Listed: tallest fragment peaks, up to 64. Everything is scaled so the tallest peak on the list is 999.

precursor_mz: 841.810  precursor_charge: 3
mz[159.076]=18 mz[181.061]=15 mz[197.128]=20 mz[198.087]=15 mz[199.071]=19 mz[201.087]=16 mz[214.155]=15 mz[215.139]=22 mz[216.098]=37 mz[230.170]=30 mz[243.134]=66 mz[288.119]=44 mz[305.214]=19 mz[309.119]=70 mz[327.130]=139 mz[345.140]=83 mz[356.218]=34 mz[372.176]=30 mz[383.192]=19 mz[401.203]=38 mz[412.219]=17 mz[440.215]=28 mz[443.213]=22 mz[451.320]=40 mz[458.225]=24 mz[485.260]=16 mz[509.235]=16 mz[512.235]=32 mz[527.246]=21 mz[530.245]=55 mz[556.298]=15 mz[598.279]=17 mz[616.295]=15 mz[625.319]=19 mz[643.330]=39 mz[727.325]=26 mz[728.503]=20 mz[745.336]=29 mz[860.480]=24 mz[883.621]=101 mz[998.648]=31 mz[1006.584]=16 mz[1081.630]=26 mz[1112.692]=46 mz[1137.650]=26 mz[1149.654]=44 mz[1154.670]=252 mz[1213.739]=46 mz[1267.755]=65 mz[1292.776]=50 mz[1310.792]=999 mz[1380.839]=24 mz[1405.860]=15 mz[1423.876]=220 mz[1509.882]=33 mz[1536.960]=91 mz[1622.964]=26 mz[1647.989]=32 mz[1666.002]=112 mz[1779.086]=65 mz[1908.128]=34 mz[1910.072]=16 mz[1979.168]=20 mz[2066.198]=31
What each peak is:
y6	1310.792
y7	1423.876
b3-18	327.130
y9	1666.002
y2	883.621
y8	1536.960
b3	345.140
int(EI)	243.134
y10	1779.086
y6-18	1292.776
y4	1112.692
y5	1213.739
int(SAE)	288.119
y1	451.320
int(ISAE)	401.203
int(SQ)	216.098
y11	1908.128
int(IEL)	356.218
y9-18	1647.989
y3	998.648
y13	2066.198
int(EIE)	372.176
b7	745.336
b4-18	440.215
b7-18	727.325
y14-17(2+)	1081.630
b4	458.225
int(PTNDK[TMTpro])	860.480
int(EI-28)	215.139
int(AEIE)	443.213
b5-18	527.246
y12	1979.168
b2-18	199.071
whole tag	305.214
int(SA)	159.076
b6-18	598.279
int(EIEL)	485.260
int(AE)	201.087
b6	616.295
y7-18	1405.860
int(SQ-18)	198.087
Proposed sequence: ESQISAEIELLPTNDK[TMTpro]K[TMTpro]
Chance of being right: 99%
PTMs: a TMTpro tag on K16 and a TMTpro tag on K17
Molecular formula: C98[13C]14H189N23[15N]4O37
Protein: AP-2 complex subunit mu (Ap2m1, P84092)
Position in protein: 363-379
Organism: Rattus norvegicus

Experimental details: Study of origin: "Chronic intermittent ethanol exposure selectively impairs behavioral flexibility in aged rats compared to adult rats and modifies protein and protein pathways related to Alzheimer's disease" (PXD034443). Sample species: Rattus norvegicus. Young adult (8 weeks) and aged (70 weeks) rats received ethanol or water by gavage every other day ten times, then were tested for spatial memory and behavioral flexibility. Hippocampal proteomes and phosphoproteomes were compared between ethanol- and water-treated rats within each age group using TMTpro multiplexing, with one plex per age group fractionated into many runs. Experimental condition: material: hippocampus; time: young adult (8 weeks old at start); tmt mix: ethanol gavage and water gavage rats; fraction: 19. For digestion, trypsin was used. The mass spectrometer used for acquisition was Q Exactive HF.